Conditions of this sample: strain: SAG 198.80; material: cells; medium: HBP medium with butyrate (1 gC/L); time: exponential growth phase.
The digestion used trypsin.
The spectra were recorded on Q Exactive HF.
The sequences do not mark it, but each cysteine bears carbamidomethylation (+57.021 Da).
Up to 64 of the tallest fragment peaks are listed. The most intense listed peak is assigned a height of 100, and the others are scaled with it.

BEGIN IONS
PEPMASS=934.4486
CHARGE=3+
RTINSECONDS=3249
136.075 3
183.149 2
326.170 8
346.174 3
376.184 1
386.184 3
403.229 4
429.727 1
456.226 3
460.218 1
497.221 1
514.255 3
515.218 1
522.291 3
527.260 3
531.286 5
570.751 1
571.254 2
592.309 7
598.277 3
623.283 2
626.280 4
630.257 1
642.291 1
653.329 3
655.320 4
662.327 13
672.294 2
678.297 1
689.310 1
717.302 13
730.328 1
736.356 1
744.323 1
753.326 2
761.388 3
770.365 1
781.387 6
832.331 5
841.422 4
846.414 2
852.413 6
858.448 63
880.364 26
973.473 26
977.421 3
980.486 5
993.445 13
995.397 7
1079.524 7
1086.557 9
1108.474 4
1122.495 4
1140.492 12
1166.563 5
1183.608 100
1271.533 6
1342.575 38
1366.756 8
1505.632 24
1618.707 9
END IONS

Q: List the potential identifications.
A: {"YSLFDPCKEMAYIPLDPVMQAQGK": "99%"}

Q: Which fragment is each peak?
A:
- 1183.608: y11
- 858.448: y8
- 1342.575: b11
- 973.473: y9
- 1505.632: b12
- 993.445: b8-H2O
- 717.302: int PCKEMA
- 662.327: y6
- 1140.492: b9
- 1618.707: b13
- 1086.557: y10
- 326.170: int PLD
- 592.309: y11 2+
- 1079.524: y19-H2O 2+
- 1271.533: b10
- 531.286: y5
- 626.280: b5
- 1122.495: b9-H2O
- 655.320: int PVMQAQ
- 403.229: y4
- 841.422: y8-NH3
- 136.075: Y immonium
- 346.174: b3-H2O
- 653.329: int PLDPVM
- 386.184: int PCK
- 527.260: int PVMQA
- 761.388: y7
- 514.255: y5-NH3
- 522.291: int PLDPV
- 456.226: int PVMQ
- 753.326: b12 2+
- 744.323: b12-H2O 2+
- 376.184: int LFD
- 429.727: y8 2+
- 497.221: b8-H2O 2+
- 460.218: int KEMA
- 570.751: b9 2+

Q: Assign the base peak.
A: The signal at m/z 1183.608 is annotated y11: the last 11 residues (PLDPVMQAQGK), charge 1+.